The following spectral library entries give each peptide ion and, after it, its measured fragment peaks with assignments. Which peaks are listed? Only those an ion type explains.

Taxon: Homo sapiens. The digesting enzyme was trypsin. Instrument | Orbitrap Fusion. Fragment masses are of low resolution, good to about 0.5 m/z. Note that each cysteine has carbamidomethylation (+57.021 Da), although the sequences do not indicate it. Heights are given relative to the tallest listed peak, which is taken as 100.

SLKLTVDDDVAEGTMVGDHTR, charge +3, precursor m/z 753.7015
173.15   24 a2
175.12   25 y1
272.25   15 b5^2
413.32   33 y3
442.24   24 b4
487.48   15 y9^2
528.33   21 y4
585.32   100 y5
586.28   22 y5 isotope
642.35   14 b6
643.76   16 b12^2
684.34   35 y6
687.18   15 y19^3
815.37   27 y7
909.57   37 y17^2
916.38   16 y8
966.24   23 y18^2
973.42   68 y9
974.60   22 y9 isotope
987.61   26 b9
988.51   15 b9 isotope
1102.58   24 y10
Reliability: 0.99